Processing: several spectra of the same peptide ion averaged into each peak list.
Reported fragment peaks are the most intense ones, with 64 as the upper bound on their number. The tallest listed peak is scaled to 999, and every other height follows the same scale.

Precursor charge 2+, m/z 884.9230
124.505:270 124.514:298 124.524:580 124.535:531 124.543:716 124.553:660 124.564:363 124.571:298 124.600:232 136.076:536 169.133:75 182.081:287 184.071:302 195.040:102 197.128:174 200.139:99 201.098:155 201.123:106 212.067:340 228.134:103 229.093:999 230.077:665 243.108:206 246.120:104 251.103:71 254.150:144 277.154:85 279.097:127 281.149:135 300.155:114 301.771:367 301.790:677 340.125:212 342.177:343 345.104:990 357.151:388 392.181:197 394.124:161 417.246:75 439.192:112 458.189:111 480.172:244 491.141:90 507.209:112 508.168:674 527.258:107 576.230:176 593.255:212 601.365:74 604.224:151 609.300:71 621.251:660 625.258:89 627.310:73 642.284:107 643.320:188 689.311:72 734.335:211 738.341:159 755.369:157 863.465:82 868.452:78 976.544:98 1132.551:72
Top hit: NDDYLILDAVNNQVY
Confidence: firm, 99%
Chemical formula: C78H117N19O28; Theoretical neutral mass: 1767.8315 Da; Bond coverage: 8 of 14; Protein: Phosphoenolpyruvate-protein phosphotransferase (ptsI, P08839); Location: 214-228; Taxon: Escherichia coli
Peak annotations:
- y1, 182.081
- y2, 281.149
- b2, 230.077
- b3, 345.104
- b4, 508.168
- b5, 621.251
- b6, 734.335
- b10, 1132.551
- y3-17, 392.181
- b2-18, 212.067
- b4-17, 491.141
- b5-17, 604.224
- a4, 480.172
- a5, 593.255
- int LDA, 300.155
- int NQV, 342.177
- int NNQ, 357.151
- int DDY, 394.124
- int DDYL, 507.209
- imm(Y), 136.076

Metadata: Source organism: Escherichia coli. Note that fragmentation was by HCD.